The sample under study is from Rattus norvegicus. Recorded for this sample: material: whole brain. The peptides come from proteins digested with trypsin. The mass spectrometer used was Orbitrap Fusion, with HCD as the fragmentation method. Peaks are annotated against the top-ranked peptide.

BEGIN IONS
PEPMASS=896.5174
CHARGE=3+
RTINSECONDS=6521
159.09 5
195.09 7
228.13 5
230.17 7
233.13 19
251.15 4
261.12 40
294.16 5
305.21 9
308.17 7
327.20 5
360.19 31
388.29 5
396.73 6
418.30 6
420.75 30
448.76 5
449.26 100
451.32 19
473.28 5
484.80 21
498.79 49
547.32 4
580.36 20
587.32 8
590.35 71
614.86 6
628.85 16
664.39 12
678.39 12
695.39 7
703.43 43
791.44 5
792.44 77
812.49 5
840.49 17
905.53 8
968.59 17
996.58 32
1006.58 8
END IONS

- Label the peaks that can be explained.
  y1 +K(tmtpro) 451.32, y2 +E 580.36, y3 +D 695.39, y4 +P 792.44, y4 2+ 396.73, y5 +L 905.53, y6 +T 1006.58, b3 +(tmtpro)-GID 590.35, b4 +I 703.43, b5 +H 840.49, b5 2+ 420.75, b6 2+ +G 449.26, b7 +V 996.58, b7 2+ 498.79, b8 2+ +P 547.32, b9 2+ +Y 628.85, b10 2+ +V 678.39, a5 812.49, a7 968.59, int(HG) 195.09, int(IN) 228.13, int(PY-CO) 233.13, int(IH) 251.15, int(PY) 261.12, int(HGV) 294.16, int(IHG) 308.17, int(VIN) 327.20, int(VPY) 360.19, int(PYVI) 473.28, int(PYVIN) 587.32, whole tag 305.21

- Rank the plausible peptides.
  {"(tmtpro)-GIDIHGVPYVINVTLPDEK(tmtpro)": "confident, 99%"}

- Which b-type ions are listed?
  b3, b4, b5, b6, b7, b8, b9 and b10.

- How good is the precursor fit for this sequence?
  Computed m/z 896.5136, giving +4.2 ppm error.

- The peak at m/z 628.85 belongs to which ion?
  m/z 628.85 corresponds to b9 2+, i.e. the first 9 residues (GIDIHGVPY), charge 2+.

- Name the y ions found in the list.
  y1, y2, y3, y4, y5 and y6.